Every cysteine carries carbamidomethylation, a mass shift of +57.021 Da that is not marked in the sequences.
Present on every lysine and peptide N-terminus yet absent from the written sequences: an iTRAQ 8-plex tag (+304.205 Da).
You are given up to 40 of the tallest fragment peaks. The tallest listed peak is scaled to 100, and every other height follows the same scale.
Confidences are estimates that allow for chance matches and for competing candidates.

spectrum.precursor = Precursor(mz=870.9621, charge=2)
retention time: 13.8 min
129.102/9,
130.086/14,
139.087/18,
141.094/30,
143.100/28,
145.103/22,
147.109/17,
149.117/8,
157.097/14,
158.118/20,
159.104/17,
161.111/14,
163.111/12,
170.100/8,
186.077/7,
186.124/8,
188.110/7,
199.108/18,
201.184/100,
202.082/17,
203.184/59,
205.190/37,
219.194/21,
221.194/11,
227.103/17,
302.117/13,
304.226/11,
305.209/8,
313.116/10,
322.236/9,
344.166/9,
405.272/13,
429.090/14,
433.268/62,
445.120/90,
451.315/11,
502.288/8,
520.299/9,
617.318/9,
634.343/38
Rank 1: QSNVEDSPEK - 90%
PTMs: only the fixed ones
Molecular formula: C59[13C]14H121N19[15N]2O27
Monoisotopic mass: 1739.9151 Da
Matched intensity: 19%
Backbone bonds with an ion: 4 of 9
Neutral mass: 1739.910 Da
Residues the ladder does not order: V4-E9
Peak labels: 433.27 is b1, 634.34 is b3, 405.27 is a1, 451.32 is y1, 520.30 is b2, 617.32 is b3-NH3, 502.29 is b2-H2O, 305.21 is intact tag

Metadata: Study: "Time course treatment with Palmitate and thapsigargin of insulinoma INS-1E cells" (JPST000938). The sample was obtained from Rattus rattus. Experimental condition: material: INS-1E insulinoma cells; strain: INS-1E. For digestion, trypsin was used. Note that the data were acquired on LTQ Orbitrap Velos with HCD fragmentation.